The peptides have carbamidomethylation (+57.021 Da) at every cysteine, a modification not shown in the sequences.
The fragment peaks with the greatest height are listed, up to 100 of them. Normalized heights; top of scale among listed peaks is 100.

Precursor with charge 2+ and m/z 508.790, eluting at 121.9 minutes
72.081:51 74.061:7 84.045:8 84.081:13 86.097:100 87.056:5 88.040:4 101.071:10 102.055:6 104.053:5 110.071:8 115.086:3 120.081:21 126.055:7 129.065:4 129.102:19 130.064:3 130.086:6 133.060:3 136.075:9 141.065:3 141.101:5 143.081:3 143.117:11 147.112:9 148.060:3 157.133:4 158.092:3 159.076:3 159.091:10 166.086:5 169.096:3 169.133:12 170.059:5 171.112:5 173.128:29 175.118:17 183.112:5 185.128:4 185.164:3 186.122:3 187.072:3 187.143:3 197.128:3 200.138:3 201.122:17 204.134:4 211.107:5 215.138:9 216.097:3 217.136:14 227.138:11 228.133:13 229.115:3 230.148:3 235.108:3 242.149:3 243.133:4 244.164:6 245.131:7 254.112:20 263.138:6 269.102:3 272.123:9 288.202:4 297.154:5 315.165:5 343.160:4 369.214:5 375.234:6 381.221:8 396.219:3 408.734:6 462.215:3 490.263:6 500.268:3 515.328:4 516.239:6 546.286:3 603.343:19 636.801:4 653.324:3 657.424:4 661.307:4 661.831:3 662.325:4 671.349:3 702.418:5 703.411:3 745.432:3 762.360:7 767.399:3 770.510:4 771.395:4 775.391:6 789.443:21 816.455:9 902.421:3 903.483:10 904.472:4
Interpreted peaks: 175.118 [y1], 375.234 [y3], 490.263 [y4], 603.343 [y5], 702.418 [y6], 789.443 [y7], 903.483 [y8], 228.133 [b2], 315.165 [b3], 158.092 [y1-NH3], 211.107 [b2-NH3], 297.154 [b3-H2O], 396.219 [b4-H2O], 200.138 [a2], 72.081 [imm(V)], 74.061 [imm(T)], 86.097 [imm(L/I)], 87.056 [imm(N)], 88.040 [imm(D)]
Potential peptides:
#1 INSVLDTVR (0.99)
Modified residues: none; Molecular formula: C43H77N13O15; Calculated mass: 1015.5662 Da; Backbone bonds with an ion: 7 of 8

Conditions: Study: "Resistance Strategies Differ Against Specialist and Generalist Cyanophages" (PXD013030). The sample was digested using trypsin. Recorded with HCD fragmentation (instrument: Q Exactive).